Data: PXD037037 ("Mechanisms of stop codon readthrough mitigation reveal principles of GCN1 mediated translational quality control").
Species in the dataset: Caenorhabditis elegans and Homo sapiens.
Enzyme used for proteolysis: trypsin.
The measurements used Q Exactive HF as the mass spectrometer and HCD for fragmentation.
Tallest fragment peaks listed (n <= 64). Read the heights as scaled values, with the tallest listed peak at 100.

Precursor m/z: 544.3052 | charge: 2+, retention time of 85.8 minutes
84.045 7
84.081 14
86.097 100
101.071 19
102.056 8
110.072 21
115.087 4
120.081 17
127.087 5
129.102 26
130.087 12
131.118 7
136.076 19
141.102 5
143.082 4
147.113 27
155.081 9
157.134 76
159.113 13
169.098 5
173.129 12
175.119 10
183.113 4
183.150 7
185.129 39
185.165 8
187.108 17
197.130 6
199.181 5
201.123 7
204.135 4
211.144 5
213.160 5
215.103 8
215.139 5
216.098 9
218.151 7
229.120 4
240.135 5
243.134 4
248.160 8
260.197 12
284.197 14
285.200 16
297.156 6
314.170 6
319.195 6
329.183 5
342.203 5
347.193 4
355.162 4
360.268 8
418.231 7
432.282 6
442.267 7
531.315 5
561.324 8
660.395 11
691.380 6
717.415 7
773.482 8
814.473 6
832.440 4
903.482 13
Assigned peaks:
mz,ion
86.097,imm L/I
157.134,a2+
185.129,b2+
147.113,y1+
129.102,y1-H2O+
187.108,int SV
84.081,imm K-NH3
284.197,int VLA
903.482,y9+
159.113,int SV-CO
130.087,y1-NH3+
102.056,imm E
185.165,int VL-CO
201.123,y2-NH3+
84.045,imm E-H2O
717.415,y7+
418.231,y4+
218.151,y2+
314.170,int LAE
169.098,int SV-H2O
213.160,int VL
531.315,y5+
329.183,y3-H2O+
832.440,y8+
347.193,y3+
Putative peptide: AIADSVLAEAK
Assignment confidence: near certain, 99%
Modifications: none | Formula: C47H82N12O17 | Intensity explained: 58% | Cleavages seen: 8 of 10 | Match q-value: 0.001 | Protein match: Protein disulfide-isomerase A6 homolog (pdi-6, Q11067) | Taxon: Caenorhabditis elegans | Neutral mass: 1086.596 Da | Order not shown by the fragments: A1-I2, S5-V6